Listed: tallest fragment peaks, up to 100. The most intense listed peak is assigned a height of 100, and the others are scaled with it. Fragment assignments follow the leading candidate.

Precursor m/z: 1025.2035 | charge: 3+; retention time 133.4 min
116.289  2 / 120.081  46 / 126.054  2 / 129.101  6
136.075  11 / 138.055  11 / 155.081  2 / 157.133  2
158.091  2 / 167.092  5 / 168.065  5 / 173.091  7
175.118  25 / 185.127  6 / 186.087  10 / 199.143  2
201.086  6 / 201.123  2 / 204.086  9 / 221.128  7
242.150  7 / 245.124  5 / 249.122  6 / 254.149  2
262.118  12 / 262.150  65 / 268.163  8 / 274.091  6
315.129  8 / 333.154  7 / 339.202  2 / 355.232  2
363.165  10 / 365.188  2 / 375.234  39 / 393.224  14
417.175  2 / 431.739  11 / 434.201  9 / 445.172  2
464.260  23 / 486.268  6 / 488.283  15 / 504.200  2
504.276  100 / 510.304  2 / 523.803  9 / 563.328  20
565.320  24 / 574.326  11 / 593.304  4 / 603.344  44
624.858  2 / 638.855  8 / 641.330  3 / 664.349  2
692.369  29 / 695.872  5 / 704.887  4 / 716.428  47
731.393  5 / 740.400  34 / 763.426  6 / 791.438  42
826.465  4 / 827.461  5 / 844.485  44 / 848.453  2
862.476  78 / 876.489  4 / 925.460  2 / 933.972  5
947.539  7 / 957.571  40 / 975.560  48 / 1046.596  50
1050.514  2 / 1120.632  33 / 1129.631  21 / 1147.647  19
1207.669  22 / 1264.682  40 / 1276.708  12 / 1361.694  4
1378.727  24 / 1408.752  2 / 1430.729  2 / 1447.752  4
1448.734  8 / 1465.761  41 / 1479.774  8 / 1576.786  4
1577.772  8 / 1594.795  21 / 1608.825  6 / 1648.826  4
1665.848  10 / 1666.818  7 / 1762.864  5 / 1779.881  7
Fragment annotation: 175.118 y(1), 262.150 y(2), 375.234 y(3), 504.276 y(4), 603.344 y(5), 716.428 y(6), 844.485 y(7), 957.571 y(8), 1120.632 y(9), 1207.669 y(10), 1264.682 y(11), 1378.727 y(12), 1465.761 y(13), 1594.795 y(14), 1665.848 y(15), 1779.881 y(16), 199.143 b(2), 393.224 b(3), 464.260 b(4), 563.328 b(5), 692.369 b(6), 791.438 b(7), 862.476 b(8), 431.739 b(8)^2+, 975.560 b(9), 488.283 b(9)^2+, 1046.596 b(10), 523.803 b(10)^2+, 1147.647 b(11), 574.326 b(11)^2+, 1408.752 b(13), 704.887 b(13)^2+, 740.400 b(14)^2+, 1608.825 b(15), 933.972 b(18)^2+, 158.091 y(1)-17, 245.124 y(2)-17, 486.268 y(4)-18, 827.461 y(7)-17, 1361.694 y(12)-17, 1447.752 y(13)-18, 1448.734 y(13)-17, 1576.786 y(14)-18, 1577.772 y(14)-17, 1648.826 y(15)-17, 1762.864 y(16)-17, 1129.631 b(11)-18, 565.320 b(11)-18^2+, 1276.708 b(12)-18, 638.855 b(12)-18^2+, 695.872 b(13)-18^2+, 731.393 b(14)-18^2+, 925.460 b(18)-17^2+, 155.081 internal-AT-18, 157.133 internal-AL-28, 173.091 internal-AT, 185.127 internal-AL, 186.087 internal-NA, 201.086 internal-AE, 201.123 internal-IS, 221.128 internal-TF-28, 242.150 internal-LQ, 249.122 internal-TF, 262.118 internal-FN, 315.129 internal-NAE, 333.154 internal-FNA, 355.232 internal-LQL, 363.165 internal-TFN, 434.201 internal-ATFN, 120.081 immonium F, 136.075 immonium Y
Putative peptide: VVH[Carbamidomethyl]AVEVALATFNAESNGSYLQLVEISR, 75%; or [Carbamidomethyl]-VVHAVEVALATFNAESNGSYLQLVEISR, 15%
Positional isomers that this scan does not fully resolve.
Source protein: Alpha-2-HS-glycoprotein (AHSG, P12763)

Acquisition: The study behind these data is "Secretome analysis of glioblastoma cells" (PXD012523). Species sampled: Homo sapiens. Recorded for this sample: strain: LN308 glioblastoma cell line; material: conditioned medium (secretome); medium: serum-free DMEM; extract: ethanol-precipitated proteins, tryptic digest. Protein cleavage by trypsin. Note that the data were acquired on Q Exactive with HCD fragmentation.